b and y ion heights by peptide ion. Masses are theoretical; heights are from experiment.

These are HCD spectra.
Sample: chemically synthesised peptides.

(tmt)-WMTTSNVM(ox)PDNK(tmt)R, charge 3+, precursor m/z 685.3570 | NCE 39
175.119 33 y1
266.692 3 y2^2+
323.714 100 y3^2+
381.227 2 y4^2+
416.250 45 b1
429.753 31 y5^2+
532.377 3 y2
547.290 22 b2
646.420 27 y3
648.338 18 b3
749.385 15 b4
754.390 3 y11^2+
761.447 4 y4
836.417 16 b5
858.500 36 y5
940.476 2 b12^2+
950.460 37 b6
1005.535 2 y6
1049.529 9 b7

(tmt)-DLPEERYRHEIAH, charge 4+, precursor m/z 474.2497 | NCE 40
156.077 100 y1
227.114 15 y2
303.653 5 y5^2+
340.198 3 y3
345.197 63 b1
361.193 3 y8^3+
404.207 16 y9^3+
430.233 2 b8^3+
458.281 40 b2
463.236 2 y7^2+
469.241 3 y4
475.919 8 b9^3+
479.573 3 y11^3+
485.264 4 b6^2+
517.267 3 y12^3+
518.934 33 b10^3+
555.334 3 b3
556.628 14 b11^3+
566.795 1 b7^2+
580.307 8 b12^3+
605.807 6 y9^2+
606.299 7 y5
644.846 4 b8^2+
684.377 18 b4
718.855 5 y11^2+
775.397 2 y12^2+
777.897 2 b10^2+
813.419 2 b5

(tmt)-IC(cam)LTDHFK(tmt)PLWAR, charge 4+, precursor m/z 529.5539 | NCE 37
175.119 20 y1
246.156 3 y2
321.690 9 y5^2+
343.254 20 b1
428.591 14 y8^3+
432.235 9 y3
466.933 2 y9^3+
485.255 25 b6^2+
491.948 21 b8^3+
500.319 56 y6^2+
503.285 36 b2
524.299 2 b9^3+
545.319 8 y4
558.789 7 b7^2+
561.993 6 b10^3+
573.853 71 y7^2+
591.654 3 y12^3+
616.369 14 b3
642.372 100 y5
647.699 3 b12^3+
699.896 17 y9^2+
717.417 8 b4
737.418 6 b8^2+
750.420 13 y10^2+
806.962 2 y11^2+
832.444 62 b5
886.977 3 y12^2+
969.503 5 b6
999.630 1 y6
1146.698 1 y7

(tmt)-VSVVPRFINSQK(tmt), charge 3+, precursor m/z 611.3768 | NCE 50
296.187 1 y3^2+
329.239 43 b1
376.276 32 y1
416.271 100 b2
504.334 10 y2
515.339 96 b3
591.366 17 y3
609.861 2 y8^2+
614.407 67 b4
659.396 2 y9^2+
705.409 16 y4
711.460 2 b5
818.493 5 y5
965.562 3 y6
1218.716 1 y8

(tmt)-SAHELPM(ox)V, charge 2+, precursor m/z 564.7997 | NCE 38
265.122 19 y2
317.202 6 b1
327.674 54 b4^2+
362.174 78 y3
384.216 31 b5^2+
388.239 20 b2
432.742 9 b6^2+
475.258 2 y4
506.260 5 b7^2+
525.298 32 b3
654.341 100 b4
767.425 45 b5

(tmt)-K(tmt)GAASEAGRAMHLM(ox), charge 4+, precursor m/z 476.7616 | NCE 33
166.053 24 y1
279.137 10 y2
294.218 2 b1^2+
322.728 3 b2^2+
358.247 2 b3^2+
393.766 3 b4^2+
416.196 1 y3
429.591 5 b9^3+
437.282 5 b5^2+
451.720 3 y8^2+
453.270 5 b10^3+
496.950 32 b11^3+
501.803 14 b6^2+
542.636 100 b12^3+
565.832 1 b8^2+
580.331 10 b13^3+
643.883 1 b9^2+
744.922 4 b11^2+
813.451 4 b12^2+

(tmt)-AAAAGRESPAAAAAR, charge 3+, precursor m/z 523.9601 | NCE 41
175.119 63 y1
230.137 1 y5^2+
246.156 5 y2
301.207 13 b1
314.182 11 y7^2+
317.193 6 y3
357.698 1 y8^2+
364.224 17 b6^2+
372.244 16 b2
388.230 12 y4
428.746 6 b7^2+
443.282 33 b3
459.267 22 y5
472.262 11 b8^2+
500.270 2 y10^2+
514.319 26 b4
528.781 3 y11^2+
530.305 24 y6
556.307 28 b10^2+
564.299 4 y12^2+
571.340 14 b5
591.825 50 b11^2+
599.818 6 y13^2+
627.357 100 y7
635.337 15 y14^2+
662.862 26 b13^2+
698.381 12 b14^2+
714.389 28 y8
843.432 20 y9
1253.680 1 b12

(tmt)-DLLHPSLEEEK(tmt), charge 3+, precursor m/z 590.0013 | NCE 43
345.197 38 b1
354.716 15 b4^2+
376.276 27 y1
403.242 2 b5^2+
446.758 4 b6^2+
458.281 73 b2
505.318 19 y2
571.365 100 b3
634.361 22 y3
708.424 17 b4
763.404 19 y4
876.488 10 y5
963.520 14 y6
1060.572 5 y7

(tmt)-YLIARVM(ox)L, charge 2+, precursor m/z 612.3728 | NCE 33
132.102 15 y1
279.137 38 y2
378.206 11 y3
393.234 100 b1
423.774 93 b5^2+
473.308 29 b6^2+
506.318 67 b2
534.307 18 y4
546.826 67 b7^2+
605.344 66 y5
619.402 79 b3
690.439 36 b4
718.428 44 y6
831.512 45 y7

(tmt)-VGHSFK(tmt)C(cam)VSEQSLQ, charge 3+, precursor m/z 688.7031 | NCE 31
147.076 100 y1
260.160 34 y2
262.163 4 b3^2+
305.679 6 b4^2+
329.239 9 b1
347.193 4 y3
386.260 3 b2
475.251 3 y4
523.319 10 b3
557.842 25 b6^2+
610.351 4 b4
637.858 18 b7^2+
687.392 60 b8^2+
730.908 25 b9^2+
795.429 67 b10^2+
859.458 72 b11^2+
902.974 98 b12^2+
959.516 34 b13^2+